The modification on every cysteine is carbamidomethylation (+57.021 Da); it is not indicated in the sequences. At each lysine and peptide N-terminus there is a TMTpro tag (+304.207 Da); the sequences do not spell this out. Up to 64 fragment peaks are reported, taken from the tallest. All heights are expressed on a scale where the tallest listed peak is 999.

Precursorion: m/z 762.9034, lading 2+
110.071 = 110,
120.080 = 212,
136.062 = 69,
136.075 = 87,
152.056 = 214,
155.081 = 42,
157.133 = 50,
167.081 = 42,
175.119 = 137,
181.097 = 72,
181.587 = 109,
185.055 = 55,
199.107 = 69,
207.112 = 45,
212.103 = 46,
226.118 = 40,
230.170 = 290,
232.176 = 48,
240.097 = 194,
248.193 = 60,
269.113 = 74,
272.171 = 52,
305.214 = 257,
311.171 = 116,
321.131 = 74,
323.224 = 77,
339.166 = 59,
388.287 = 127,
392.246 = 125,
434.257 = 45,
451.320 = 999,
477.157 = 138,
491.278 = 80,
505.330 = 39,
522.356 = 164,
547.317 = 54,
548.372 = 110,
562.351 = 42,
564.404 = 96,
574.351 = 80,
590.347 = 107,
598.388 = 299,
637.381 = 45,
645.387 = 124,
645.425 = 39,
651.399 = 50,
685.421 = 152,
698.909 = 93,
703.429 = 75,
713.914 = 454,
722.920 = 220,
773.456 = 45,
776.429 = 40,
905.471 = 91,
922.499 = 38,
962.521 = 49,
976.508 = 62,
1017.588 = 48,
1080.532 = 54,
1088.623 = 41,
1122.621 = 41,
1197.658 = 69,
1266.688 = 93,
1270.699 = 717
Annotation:
y1 +K 451.32
y2 +A 522.36
y3 +E 651.40
b1 +S 392.25
b2 +L 505.33
y6-H3PO4 922.50
b3-H3PO4 574.35
b4-H3PO4 645.39
b5-H3PO4 776.43
b6-H3PO4 905.47
b7-H3PO4 976.51
p-H3PO4^2 713.91
cleaved tag 305.21
Candidate: SLS[+79.9663]AMEAK - 99%
Modifications: phosphorylation on S3 | Formula: C50[13C]14H112N11[15N]4O22PS | Calculated monoisotopic mass: 1523.7916 Da | Mass error: +0.4 ppm | Bond coverage: 5 of 7 | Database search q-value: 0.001 | From protein: Alanine--tRNA ligase, cytoplasmic (Aars1, Q8BGQ7) | Protein's organism: Mus musculus | Neutral mass: 1523.792 Da

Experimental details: Organism(s): Mus musculus. Recorded for this sample: material: chondrocytes; extract: phosphopeptide enriched (Fe-NTA); fraction: 10. The proteins had been digested by trypsin. Measured on Orbitrap Fusion Lumos.